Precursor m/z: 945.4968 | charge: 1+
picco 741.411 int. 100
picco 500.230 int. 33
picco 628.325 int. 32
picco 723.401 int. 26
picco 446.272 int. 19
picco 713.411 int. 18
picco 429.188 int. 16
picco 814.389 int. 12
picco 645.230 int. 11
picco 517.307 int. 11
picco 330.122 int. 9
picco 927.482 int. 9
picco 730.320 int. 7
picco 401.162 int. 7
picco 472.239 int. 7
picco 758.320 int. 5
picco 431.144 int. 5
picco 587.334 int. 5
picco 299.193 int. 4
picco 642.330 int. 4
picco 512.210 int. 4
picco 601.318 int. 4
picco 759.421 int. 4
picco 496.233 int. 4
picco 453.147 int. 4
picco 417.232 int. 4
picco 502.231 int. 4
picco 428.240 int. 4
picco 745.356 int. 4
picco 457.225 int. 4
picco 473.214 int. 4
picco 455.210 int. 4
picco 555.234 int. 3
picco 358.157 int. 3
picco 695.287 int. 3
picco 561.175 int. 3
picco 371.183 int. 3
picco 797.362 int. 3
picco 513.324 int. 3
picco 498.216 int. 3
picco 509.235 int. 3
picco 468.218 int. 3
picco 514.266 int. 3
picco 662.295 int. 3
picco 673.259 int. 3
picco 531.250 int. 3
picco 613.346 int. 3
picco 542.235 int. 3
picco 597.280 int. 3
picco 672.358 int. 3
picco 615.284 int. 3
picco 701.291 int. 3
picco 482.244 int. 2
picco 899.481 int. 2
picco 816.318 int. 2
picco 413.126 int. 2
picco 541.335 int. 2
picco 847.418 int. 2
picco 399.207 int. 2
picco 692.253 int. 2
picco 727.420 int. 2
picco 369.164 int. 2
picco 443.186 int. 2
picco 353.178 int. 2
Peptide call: AEEVAKLW (prob. 0.99)
PTMs: none | Monoisotopic mass: 944.4967 Da | Bonds covered: 5 of 7 | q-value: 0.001 | From protein: ETS domain-containing protein Elk-3 (ELK3, P41970) | Taxon: Homo sapiens | Neutral mass: 944.490 Da | Residues whose order the peaks leave open: A1-E3
Assigned peaks: b3 (330.122), int(EEV) (358.157), int(EVAK) (428.240), b4 (429.188), y3 (446.272), a5 (472.239), b5 (500.230), y4 (517.307), b6 (628.325), a7 (713.411), b7-H2O (723.401), b7 (741.411), precursor-H2O (927.482)

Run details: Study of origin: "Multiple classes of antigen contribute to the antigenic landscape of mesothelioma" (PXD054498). Organism: Homo sapiens. Conditions of this sample: material: pleural effusion cells; clinical group: epithelioid malignant pleural mesothelioma; extract: HLA class I peptides (W6/32 immunoprecipitation). Prep note: protease digestion skipped. Spectra were acquired on Bruker Daltonics timsTOF series.